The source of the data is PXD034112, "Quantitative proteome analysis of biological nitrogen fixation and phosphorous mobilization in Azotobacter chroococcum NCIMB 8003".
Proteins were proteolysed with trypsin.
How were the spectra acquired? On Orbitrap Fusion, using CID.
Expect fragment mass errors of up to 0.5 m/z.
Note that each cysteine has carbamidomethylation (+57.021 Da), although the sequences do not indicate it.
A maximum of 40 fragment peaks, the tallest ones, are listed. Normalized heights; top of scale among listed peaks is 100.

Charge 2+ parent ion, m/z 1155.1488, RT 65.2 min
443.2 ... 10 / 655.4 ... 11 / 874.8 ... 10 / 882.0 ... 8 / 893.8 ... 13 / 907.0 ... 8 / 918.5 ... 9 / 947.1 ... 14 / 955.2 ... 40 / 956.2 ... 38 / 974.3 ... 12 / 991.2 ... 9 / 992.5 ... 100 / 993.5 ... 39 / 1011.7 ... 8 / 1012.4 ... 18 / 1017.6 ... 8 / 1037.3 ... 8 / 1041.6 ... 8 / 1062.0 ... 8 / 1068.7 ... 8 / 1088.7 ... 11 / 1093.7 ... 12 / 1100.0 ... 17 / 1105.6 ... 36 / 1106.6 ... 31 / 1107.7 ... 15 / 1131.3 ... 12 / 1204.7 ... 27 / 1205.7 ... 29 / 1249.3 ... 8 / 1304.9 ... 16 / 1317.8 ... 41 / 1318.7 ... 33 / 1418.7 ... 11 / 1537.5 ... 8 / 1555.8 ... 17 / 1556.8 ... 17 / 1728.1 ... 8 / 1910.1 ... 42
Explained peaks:
y9 992.5
b13 1317.8
y18^2 955.2
y9 iso1 993.5
y10 or b11 1105.6
b13 iso1 1318.7
y11 or b12 1204.7
b11-NH3 or y10-NH3 1088.7
b17 1728.1
y19^2 1011.7
Best hit: STVLPGTVHNVVIPALEQYSGK [good]
Mods: none
Chemical formula: C104H169N27O32
Calculated mass: 2308.2427 Da
Bonds covered: 4 of 21
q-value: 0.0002
Order not fixed by the main ion series: S1-V3, P5-I13, P14-E17, Q18-K22